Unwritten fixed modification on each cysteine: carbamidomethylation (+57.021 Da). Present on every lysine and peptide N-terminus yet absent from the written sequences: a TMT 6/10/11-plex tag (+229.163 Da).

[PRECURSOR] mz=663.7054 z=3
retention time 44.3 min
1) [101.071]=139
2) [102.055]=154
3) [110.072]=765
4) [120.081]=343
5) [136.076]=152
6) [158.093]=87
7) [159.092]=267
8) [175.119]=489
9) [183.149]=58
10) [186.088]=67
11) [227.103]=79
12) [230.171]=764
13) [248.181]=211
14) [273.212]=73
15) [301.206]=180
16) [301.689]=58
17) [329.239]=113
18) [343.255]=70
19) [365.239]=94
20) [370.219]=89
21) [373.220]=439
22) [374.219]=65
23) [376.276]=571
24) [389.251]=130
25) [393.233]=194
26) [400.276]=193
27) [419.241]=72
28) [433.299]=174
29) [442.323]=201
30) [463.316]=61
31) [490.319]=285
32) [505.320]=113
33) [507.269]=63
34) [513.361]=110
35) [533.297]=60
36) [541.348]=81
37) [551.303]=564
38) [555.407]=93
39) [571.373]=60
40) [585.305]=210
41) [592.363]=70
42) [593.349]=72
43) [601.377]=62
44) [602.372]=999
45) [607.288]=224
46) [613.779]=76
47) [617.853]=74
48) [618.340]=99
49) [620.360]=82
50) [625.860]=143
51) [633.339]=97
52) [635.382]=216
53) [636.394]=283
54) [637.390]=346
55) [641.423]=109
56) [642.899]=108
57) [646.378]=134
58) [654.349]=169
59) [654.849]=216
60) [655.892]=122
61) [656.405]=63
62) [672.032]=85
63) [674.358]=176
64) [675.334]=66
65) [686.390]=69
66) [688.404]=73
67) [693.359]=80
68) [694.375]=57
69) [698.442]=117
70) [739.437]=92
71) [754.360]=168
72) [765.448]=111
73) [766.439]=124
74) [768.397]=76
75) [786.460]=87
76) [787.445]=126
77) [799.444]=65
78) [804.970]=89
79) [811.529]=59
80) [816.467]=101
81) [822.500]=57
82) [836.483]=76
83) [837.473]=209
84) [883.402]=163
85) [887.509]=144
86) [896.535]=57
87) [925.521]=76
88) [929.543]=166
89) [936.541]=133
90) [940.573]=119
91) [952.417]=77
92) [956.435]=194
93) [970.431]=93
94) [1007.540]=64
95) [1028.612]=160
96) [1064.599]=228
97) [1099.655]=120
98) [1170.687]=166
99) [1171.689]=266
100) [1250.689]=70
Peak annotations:
* 101.071 = Q immonium
* 102.055 = E immonium
* 110.072 = H immonium
* 136.076 = Y immonium
* 159.092 = W immonium
* 230.171 = cleaved tag
* 301.689 = y3(2+)
* 365.239 = a1
* 370.219 = y4(2+)
* 376.276 = y1
* 393.233 = b1
* 505.320 = y2
* 602.372 = y3
* 694.375 = b9(2+)
* 739.437 = y4
* 766.439 = b4
* 837.473 = b5
* 925.521 = y5
* 936.541 = b6
* 1064.599 = b7
* 1250.689 = b8
Peptide: YPIYAVQWHPEK
Confidence: high
PTMs: only the fixed ones; Molecular formula: C91[13C]8H143N19[15N]2O22; Monoisotopic mass: 1988.0926 Da; Explained intensity: 33%; From protein: Gamma-glutamyl hydrolase (Ggh, Q62867); Residues: 235-246; Taxon: Rattus norvegicus; Order not fixed by the main ion series: P2-Y4
Probably mixed in: DFDFESANAQFNK [z=3] - y2 490.319, y3 637.390, b4 754.360, y4 765.448, y5 836.483, b5 883.402

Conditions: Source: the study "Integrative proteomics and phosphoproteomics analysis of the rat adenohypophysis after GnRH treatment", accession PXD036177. The material is from Rattus norvegicus. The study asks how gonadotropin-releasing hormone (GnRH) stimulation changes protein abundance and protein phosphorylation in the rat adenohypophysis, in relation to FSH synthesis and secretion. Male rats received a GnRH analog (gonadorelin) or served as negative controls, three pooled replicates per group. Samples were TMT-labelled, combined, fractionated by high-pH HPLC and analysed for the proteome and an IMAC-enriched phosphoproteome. Sample conditions: material: adenohypophysis; multiplexed conditions: negative control and GnRH (gonadorelin) treated. Protein digestion was performed with trypsin. Acquired on Q Exactive HF with HCD.